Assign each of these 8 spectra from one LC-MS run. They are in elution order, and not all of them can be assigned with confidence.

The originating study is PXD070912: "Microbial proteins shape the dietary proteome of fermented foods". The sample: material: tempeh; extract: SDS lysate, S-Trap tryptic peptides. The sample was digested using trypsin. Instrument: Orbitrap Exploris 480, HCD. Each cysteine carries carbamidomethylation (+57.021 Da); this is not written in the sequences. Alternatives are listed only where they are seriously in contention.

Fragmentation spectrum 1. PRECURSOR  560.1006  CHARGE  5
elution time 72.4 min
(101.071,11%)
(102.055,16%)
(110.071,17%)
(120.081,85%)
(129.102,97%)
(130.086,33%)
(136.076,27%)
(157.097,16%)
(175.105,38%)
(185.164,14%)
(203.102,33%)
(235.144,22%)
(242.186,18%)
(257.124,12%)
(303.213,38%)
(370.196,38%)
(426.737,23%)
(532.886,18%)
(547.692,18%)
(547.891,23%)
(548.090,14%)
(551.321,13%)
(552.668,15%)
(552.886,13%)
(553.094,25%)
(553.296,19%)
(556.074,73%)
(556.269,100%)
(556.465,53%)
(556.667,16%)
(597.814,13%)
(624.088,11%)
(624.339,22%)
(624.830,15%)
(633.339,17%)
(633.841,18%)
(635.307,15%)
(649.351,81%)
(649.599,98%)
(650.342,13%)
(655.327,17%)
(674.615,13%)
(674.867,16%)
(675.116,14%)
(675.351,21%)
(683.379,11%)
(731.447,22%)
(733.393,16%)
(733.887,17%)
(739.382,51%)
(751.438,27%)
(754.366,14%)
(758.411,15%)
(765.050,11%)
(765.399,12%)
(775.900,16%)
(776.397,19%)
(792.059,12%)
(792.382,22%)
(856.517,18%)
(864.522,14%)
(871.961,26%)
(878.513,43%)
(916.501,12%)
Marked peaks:
m/z 303.213: y2
m/z 739.382: y6
m/z 370.196: y6 2+
m/z 426.737: y7 2+
m/z 597.814: y11 2+
m/z 655.327: y12 2+
m/z 775.900: y15 2+
m/z 203.102: b2
m/z 175.105: a2
m/z 110.071: immonium H
m/z 120.081: immonium F
m/z 776.397: y15 2+ iso1
Best candidate: TTTGNRVFGALKGALDGGLDIPHSDKR
Posterior probability: 0.90
Chemical formula: C120H198N38O39
Matched intensity: 23%

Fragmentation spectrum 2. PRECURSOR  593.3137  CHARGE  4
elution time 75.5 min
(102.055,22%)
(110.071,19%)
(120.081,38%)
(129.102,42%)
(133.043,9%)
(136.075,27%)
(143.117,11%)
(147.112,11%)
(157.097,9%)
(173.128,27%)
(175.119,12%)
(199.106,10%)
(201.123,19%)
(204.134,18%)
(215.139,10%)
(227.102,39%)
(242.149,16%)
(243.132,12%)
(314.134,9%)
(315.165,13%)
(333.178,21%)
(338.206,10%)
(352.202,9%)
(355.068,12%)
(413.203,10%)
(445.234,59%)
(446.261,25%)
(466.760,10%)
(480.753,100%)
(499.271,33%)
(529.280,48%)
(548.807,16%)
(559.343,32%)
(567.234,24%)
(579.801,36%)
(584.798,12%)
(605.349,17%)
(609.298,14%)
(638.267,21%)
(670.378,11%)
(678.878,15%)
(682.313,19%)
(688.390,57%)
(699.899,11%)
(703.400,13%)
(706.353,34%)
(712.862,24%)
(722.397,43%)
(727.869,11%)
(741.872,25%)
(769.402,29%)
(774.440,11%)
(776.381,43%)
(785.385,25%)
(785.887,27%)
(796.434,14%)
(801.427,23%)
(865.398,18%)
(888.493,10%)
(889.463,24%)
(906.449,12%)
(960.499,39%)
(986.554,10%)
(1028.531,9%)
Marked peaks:
m/z 147.112: y1
m/z 204.134: y2
m/z 333.178: y3
m/z 446.261: y4
m/z 559.343: y5
m/z 688.390: y6
m/z 888.493: y8
m/z 157.097: b2
m/z 706.353: b15 2+
m/z 741.872: b16 2+
m/z 785.385: b17 2+
m/z 906.449: b19 2+
m/z 315.165: y3-H2O
m/z 670.378: y6-H2O
m/z 776.381: b17-H2O 2+
m/z 129.102: a2
m/z 242.149: internal-GLA
m/z 102.055: immonium E
m/z 110.071: immonium H
m/z 785.887: b17 2+ iso1
Best candidate: VGLADKMSHISTGGGASLELLEGK
Posterior probability: 0.90
Chemical formula: C101H172N28O35S
Matched intensity: 33%

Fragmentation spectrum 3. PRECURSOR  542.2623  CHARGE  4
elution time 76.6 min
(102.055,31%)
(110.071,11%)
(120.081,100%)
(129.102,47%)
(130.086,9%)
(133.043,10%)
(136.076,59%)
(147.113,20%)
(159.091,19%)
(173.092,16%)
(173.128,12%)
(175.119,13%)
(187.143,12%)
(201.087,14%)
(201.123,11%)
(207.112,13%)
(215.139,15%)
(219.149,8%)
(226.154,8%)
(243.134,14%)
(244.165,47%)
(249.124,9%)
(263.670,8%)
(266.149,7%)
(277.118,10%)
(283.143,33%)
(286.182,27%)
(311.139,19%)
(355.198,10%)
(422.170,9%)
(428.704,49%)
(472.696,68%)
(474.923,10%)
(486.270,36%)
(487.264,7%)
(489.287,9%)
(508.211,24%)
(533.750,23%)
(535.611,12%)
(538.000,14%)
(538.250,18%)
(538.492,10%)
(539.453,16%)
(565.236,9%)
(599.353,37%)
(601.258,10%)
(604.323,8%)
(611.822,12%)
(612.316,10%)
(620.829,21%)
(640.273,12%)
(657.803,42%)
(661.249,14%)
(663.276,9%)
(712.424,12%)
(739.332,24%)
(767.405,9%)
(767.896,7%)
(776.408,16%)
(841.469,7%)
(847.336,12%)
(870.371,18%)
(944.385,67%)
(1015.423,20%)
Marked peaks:
m/z 147.113: y1
m/z 661.249: y5
m/z 847.336: y6
m/z 944.385: y7
m/z 472.696: y7 2+
m/z 1015.423: y8
m/z 508.211: y8 2+
m/z 663.276: y10 2+
m/z 486.270: b5
m/z 599.353: b6
m/z 712.424: b7
m/z 841.469: b8
m/z 611.822: b11 2+
m/z 129.102: y1-H2O
m/z 130.086: y1-NH3
m/z 538.000: prec-NH3 4+
m/z 215.139: internal-LE-CO
m/z 243.134: internal-LE
m/z 249.124: internal-EF-CO
m/z 277.118: internal-EF
m/z 283.143: internal-FY-CO
m/z 311.139: internal-FY
m/z 102.055: immonium E
m/z 110.071: immonium H
m/z 120.081: immonium F
m/z 133.043: immonium C(cam)
m/z 136.076: immonium Y
m/z 159.091: immonium W
m/z 538.250: prec-NH3 4+ iso1
Best candidate: SGKNVLLEFYAPWCGHCK
Posterior probability: 0.99
Chemical formula: C98H144N26O26S2
Matched intensity: 59%

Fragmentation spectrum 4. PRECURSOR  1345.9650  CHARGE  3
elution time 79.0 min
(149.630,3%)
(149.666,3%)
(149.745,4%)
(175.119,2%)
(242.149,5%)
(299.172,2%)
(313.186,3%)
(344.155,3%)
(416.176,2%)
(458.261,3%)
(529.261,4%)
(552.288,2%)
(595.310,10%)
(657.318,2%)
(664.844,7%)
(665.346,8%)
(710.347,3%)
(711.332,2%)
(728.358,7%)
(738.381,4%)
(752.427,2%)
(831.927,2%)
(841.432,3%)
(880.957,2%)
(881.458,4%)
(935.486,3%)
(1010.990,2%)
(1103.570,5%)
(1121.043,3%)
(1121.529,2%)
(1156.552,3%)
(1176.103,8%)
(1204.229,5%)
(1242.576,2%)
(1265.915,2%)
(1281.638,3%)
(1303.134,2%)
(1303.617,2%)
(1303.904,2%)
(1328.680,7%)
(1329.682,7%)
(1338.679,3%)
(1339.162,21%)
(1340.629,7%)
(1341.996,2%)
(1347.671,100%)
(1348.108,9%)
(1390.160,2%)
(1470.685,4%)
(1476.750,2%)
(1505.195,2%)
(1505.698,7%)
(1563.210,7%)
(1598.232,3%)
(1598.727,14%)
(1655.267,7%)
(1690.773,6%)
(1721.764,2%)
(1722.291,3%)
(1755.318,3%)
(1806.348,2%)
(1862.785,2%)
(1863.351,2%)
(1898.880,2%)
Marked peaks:
m/z 175.119: y1
m/z 595.310: y4
m/z 710.347: y5
m/z 935.486: y7
m/z 1103.570: y9
m/z 552.288: y9 2+
m/z 1328.680: y11
m/z 664.844: y11 2+
m/z 738.381: y12 2+
m/z 880.957: y14 2+
m/z 1505.195: y27 2+
m/z 1598.232: y29 2+
m/z 242.149: b3
m/z 313.186: b4
m/z 529.261: b6
m/z 657.318: b7
m/z 728.358: b8
m/z 841.432: b9
m/z 711.332: b8-NH3
m/z 1655.267: b33-NH3 2+
m/z 416.176: internal-ADTQ
m/z 665.346: y11 2+ iso1
m/z 881.458: y14 2+ iso1
m/z 1329.682: y11 iso1
Best candidate: GAIADTQAIADACSSGHVAGYSGDVWFPQPAPKDHPWR
Posterior probability: 0.90
Chemical formula: C179H259N51O55S
Matched intensity: 28%

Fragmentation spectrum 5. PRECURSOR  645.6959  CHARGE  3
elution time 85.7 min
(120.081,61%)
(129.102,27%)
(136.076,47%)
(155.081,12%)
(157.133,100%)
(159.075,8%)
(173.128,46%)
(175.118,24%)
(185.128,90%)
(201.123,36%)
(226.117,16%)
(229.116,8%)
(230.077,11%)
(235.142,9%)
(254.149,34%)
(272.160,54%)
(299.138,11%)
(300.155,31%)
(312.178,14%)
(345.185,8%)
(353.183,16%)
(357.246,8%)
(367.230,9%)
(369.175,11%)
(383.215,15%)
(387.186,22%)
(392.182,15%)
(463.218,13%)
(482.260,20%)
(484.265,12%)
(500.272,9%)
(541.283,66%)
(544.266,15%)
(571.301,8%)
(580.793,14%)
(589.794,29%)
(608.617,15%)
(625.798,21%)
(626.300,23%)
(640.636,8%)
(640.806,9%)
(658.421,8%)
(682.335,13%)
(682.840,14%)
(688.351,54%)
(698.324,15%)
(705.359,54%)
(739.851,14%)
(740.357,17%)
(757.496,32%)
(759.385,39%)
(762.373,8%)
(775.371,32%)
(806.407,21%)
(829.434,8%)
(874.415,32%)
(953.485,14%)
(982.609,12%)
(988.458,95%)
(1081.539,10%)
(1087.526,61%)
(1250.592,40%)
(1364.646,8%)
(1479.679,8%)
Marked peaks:
m/z 705.359: y6
m/z 353.183: y6 2+
m/z 806.407: y7
m/z 953.485: y8
m/z 1081.539: y10
m/z 589.794: y11 2+
m/z 658.421: b6
m/z 757.496: b7
m/z 982.609: b10
m/z 129.102: y1-H2O
m/z 580.793: y11-H2O 2+
m/z 829.434: b16-H2O 2+
m/z 120.081: immonium F
Best candidate: KVIIFGVPGAFTPTCSLK
Posterior probability: 0.90
Chemical formula: C91H147N21O23S
Matched intensity: 19%
Likely co-fragmented peptide: LASLADLYVNDAFGTAHR (3+), giving y1 175.118, b2 185.128, b3 272.160, y2 312.178, y3 383.215, y4 484.265, y5 541.283, y6 688.351, y7 759.385, y8 874.415, y9 988.458, y10 1087.526, y11 1250.592

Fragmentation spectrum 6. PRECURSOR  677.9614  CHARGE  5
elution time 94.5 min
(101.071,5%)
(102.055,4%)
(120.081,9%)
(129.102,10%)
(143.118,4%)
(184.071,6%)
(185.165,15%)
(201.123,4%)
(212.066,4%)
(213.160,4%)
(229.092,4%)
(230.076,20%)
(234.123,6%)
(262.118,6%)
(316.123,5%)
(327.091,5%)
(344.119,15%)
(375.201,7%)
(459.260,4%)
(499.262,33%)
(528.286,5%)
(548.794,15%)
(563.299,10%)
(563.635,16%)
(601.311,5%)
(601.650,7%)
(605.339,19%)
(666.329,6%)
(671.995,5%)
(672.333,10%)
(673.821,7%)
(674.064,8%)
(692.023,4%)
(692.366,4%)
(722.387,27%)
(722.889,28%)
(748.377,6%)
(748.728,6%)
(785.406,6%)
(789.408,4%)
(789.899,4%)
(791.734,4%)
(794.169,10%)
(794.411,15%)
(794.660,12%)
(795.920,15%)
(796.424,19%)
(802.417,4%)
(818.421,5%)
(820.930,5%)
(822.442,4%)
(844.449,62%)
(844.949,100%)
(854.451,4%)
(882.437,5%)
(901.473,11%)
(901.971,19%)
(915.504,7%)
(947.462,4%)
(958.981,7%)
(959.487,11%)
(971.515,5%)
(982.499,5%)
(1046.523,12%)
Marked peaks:
m/z 459.260: y5
m/z 820.930: y16 2+
m/z 971.515: y19 2+
m/z 213.160: b2
m/z 802.417: b7
m/z 915.504: b8
m/z 722.889: b13 2+
m/z 129.102: y1-H2O
m/z 201.123: y2-NH3
m/z 785.406: b7-NH3
m/z 563.299: b10-H2O 2+
m/z 185.165: a2
m/z 101.071: immonium Q
m/z 102.055: immonium E
m/z 120.081: immonium F
Best candidate: VINDRFGIVEGLMTTVHSITATQKTVDGPSAK
Posterior probability: 0.60
Lower-ranked matches: none of these - 0.40

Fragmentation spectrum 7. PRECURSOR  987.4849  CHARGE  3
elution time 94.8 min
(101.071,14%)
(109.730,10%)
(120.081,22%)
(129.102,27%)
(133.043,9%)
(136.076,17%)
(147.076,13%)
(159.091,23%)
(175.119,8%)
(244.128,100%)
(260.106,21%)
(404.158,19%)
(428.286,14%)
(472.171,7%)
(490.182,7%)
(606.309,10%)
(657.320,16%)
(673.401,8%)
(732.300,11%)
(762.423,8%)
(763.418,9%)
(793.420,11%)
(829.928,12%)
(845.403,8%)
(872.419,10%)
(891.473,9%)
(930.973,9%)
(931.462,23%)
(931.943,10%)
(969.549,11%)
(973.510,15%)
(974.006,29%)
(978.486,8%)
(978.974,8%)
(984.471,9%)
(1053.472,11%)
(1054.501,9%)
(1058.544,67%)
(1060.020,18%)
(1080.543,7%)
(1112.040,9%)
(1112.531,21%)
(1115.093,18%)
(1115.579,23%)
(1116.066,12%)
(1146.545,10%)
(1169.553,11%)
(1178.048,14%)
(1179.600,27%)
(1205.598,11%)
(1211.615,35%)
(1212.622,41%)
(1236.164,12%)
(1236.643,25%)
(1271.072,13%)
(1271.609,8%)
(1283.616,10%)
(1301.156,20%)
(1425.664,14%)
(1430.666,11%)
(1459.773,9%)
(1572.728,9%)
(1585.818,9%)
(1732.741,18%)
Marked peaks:
m/z 657.320: y5
m/z 1058.544: y18 2+
m/z 1115.093: y19 2+
m/z 1179.600: y20 2+
m/z 1236.164: y21 2+
m/z 490.182: b5
m/z 732.300: b7
m/z 845.403: b8
m/z 129.102: y1-H2O
m/z 472.171: b5-H2O
m/z 136.076: immonium Y
Best candidate: SGESELEIPIAIRPTSETVMYPYYSK
Posterior probability: 0.60
Lower-ranked matches: none of these - 0.40

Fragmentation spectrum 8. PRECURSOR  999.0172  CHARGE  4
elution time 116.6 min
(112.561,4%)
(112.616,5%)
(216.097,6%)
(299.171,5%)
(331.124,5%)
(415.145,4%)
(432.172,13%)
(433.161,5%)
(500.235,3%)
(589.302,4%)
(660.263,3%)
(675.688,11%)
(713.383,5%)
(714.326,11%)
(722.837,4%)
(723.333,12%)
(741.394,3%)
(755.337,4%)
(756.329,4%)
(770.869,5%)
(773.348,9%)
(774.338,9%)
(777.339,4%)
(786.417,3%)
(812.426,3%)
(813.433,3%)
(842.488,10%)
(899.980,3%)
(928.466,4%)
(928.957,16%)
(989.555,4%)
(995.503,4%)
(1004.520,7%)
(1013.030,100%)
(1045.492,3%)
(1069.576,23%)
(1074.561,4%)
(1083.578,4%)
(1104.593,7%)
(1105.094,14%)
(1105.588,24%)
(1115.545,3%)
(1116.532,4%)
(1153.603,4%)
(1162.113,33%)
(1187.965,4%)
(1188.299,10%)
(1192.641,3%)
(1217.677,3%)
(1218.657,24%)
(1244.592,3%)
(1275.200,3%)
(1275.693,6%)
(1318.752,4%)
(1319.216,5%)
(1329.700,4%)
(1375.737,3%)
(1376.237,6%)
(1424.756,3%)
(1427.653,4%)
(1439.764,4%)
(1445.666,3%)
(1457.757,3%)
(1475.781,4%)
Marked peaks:
m/z 589.302: y5
m/z 1192.641: y10
m/z 1329.700: y11
m/z 1457.757: y12
m/z 899.980: y15 2+
m/z 1013.030: y17 2+
m/z 675.688: y17 3+
m/z 1069.576: y18 2+
m/z 713.383: y18 3+
m/z 1105.094: y19 2+
m/z 1162.113: y20 2+
m/z 1218.657: y21 2+
m/z 1275.200: y22 2+
m/z 1375.737: y24 2+
m/z 1439.764: y26 2+
m/z 1187.965: y33 3+
m/z 216.097: b2
m/z 331.124: b3
m/z 432.172: b4
m/z 660.263: b6
m/z 773.348: b7
m/z 1115.545: b11
m/z 1074.561: y9-NH3
m/z 1004.520: y17-NH3 2+
m/z 1153.603: y20-NH3 2+
m/z 415.145: b4-NH3
m/z 755.337: b7-H2O
m/z 756.329: b7-NH3
m/z 1427.653: b15-NH3
m/z 299.171: internal-LNA
m/z 1105.588: y19 2+ iso1
m/z 1188.299: y33 3+ iso1
m/z 1275.693: y22 2+ iso1
m/z 1376.237: y24 2+ iso1
Best candidate: TNDTPMIGTLAGANSLLNALPEEVIQHTFNLKSQQAR
Posterior probability: 0.99
Chemical formula: C172H282N50O57S
Matched intensity: 70%